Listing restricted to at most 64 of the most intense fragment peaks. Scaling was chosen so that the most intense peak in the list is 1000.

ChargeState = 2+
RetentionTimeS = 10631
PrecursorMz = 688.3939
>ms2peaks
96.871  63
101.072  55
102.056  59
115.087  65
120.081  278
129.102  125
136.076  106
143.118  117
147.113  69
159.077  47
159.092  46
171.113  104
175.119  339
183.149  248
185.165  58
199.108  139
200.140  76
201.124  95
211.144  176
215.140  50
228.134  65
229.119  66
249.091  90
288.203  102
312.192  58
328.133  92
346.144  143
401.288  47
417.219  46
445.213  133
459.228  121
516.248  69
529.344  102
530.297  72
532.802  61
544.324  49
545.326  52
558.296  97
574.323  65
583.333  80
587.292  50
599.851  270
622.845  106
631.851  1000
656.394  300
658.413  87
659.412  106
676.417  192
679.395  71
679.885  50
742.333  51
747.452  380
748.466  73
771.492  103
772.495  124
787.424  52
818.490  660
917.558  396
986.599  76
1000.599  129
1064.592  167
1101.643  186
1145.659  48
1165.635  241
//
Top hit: IPTM(+15.99)VAAFQLIR - 0.99
PTMs: oxidation on M4 | Formula: C63H106N16O16S | Share of listed intensity explained: 77% | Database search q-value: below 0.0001 | Order taken from the database: none
Fragment matches:
m/z 175.119: y1
m/z 288.203: y2
m/z 401.288: y3
m/z 529.344: y4
m/z 676.417: y5
m/z 747.452: y6
m/z 818.490: y7
m/z 917.558: y8
m/z 1064.592: y9
m/z 532.802: y9^2+
m/z 1165.635: y10
m/z 631.851: y11^2+
m/z 211.144: b2
m/z 312.192: b3
m/z 459.228: b4
m/z 558.296: b5
m/z 1000.599: y9-CH4SO
m/z 1101.643: y10-CH4SO
m/z 574.323: y10-H2O^2+
m/z 599.851: y11-CH4SO^2+
m/z 622.845: y11-H2O^2+
m/z 183.149: a2
m/z 530.297: a5
m/z 656.394: prec-CH4SO^2+
m/z 679.885: prec-NH3^2+
m/z 143.118: VA-CO internal
m/z 171.113: VA internal
m/z 199.108: PT internal
m/z 249.091: TM(+15.99) internal
m/z 328.133: PTM(+15.99)-H2O internal
m/z 346.144: PTM(+15.99) internal
m/z 445.213: PTM(+15.99)V internal
m/z 516.248: PTM(+15.99)VA internal
m/z 101.072: Q immonium
m/z 120.081: F immonium

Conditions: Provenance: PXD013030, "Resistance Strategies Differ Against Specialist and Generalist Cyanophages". Cleaved with trypsin. Mass spectrometer Q Exactive, fragmentation HCD.